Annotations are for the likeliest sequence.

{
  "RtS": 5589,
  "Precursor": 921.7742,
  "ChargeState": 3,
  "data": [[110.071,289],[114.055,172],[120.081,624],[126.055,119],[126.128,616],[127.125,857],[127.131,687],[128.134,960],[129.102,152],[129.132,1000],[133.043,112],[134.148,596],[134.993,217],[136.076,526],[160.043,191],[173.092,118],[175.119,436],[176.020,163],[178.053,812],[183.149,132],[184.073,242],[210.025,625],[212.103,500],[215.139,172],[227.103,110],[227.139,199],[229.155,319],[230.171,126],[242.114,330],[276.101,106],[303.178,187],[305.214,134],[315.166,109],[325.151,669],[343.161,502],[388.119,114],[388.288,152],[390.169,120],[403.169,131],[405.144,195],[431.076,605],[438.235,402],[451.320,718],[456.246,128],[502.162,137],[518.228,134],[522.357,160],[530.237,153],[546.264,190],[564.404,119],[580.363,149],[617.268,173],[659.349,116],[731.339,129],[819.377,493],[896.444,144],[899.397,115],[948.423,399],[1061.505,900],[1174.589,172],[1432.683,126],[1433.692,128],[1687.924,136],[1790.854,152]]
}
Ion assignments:
* 175.12 = y1 +R
* 303.18 = y2 +Q
* 546.26 = y4 +NE
* 659.35 = y5 +L
* 819.38 = y6 +C(+57.02)
* 948.42 = y7 +E
* 1061.51 = y8 +L
* 1174.59 = y9 +I
* 1432.68 = y12 +GNS
* 1790.85 = y15 +PNF
* 114.06 = b1 +(+42.01)-A
* 242.11 = b2 +Q
* 343.16 = b3 +T
* 456.25 = b4 +L
* 731.34 = b6 +QM(+15.99)
* 325.15 = b3-H2O
* 438.24 = b4-H2O
* 315.17 = a3
* 390.17 = int(M(+15.99)EI)
* 405.14 = int(QM(+15.99)E)
* 518.23 = int(LQM(+15.99)E)
* 530.24 = int(PNFGN)
* 617.27 = int(PNFGNS)
* 120.08 = immonium F
* 133.04 = immonium C(cam)
* 1433.69 = y12 isotope
Potential peptides:
- (+42.01)-AQTLQM(+15.99)EIPNFGNSILEC(+57.02)LNEQR	0.99
Precursor error: +0.1 ppm
Backbone bonds with an ion: 15 of 22
Protein match: Nucleus accumbens-associated protein 1 (Nacc1, Q7TSZ8)
Taxon: Mus musculus
Order not fixed by the main ion series: Q5-M6, E7-I8, P9-F11, G12-S14, N20-E21

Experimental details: The study's record names Acyrthosiphon pisum and Mus musculus. Experimental condition: material: tissue membrane protein fraction (pooled TMT mix of six tissues); tmt channels: kidney, heart, brain, liver, brown adipose tissue, white adipose tissue (2 replicates each), tissue mixture; extract: SDC-ACE enriched de-palmitoylated peptides; method: TMTpro labelling, high pH RP fractionation, Orbitrap Exploris 480, HCD; fraction: high pH fraction 02. Digestion protease: trypsin. Fragmentation mode: HCD.